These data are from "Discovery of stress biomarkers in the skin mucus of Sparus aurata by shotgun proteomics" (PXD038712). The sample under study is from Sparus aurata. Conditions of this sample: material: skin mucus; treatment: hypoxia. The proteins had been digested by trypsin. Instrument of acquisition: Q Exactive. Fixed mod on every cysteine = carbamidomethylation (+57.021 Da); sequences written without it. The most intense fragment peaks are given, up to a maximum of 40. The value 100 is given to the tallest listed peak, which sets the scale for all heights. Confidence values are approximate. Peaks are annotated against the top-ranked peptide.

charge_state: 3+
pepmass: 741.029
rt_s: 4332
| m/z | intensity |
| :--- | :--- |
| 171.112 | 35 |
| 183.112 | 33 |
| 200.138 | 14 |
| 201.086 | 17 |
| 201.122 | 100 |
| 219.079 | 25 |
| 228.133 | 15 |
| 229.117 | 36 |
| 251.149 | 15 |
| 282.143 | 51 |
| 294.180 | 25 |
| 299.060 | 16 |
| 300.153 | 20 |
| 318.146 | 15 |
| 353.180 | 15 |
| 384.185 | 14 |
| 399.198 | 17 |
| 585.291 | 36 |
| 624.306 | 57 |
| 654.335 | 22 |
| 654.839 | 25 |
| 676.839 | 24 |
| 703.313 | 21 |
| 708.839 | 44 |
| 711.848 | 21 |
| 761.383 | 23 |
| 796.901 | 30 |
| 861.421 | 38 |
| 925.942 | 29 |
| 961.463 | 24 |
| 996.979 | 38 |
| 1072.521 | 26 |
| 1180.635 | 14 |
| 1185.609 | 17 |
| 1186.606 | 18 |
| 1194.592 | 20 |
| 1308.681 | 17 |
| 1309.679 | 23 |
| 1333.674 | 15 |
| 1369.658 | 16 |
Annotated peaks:
399.198 y3 +HDK
624.306 y5 +PQ
654.335 y11++
711.848 y12++ +D
761.383 y13++ +V
796.901 y14++ +A
861.421 y15++ +E
925.942 y16++ +E
961.463 y17++ +A
996.979 y18++ +A
229.117 b2 +EV
300.153 b3 +A
282.143 b3-H2O
353.180 b4-H2O
201.122 a2
171.112 internal VA
201.086 internal AE
654.839 y11++ isotope
Assignment: EVAAEEAVDIGELRDPQHDK (high, 99%)
Monoisotopic mass: 2220.0659 Da | Matched intensity: 56% | Protein match: Cytochrome b-c1 complex subunit Rieske, mitochondrial (UQCRFS1, A0A671YLC2) | Protein positions: 44-63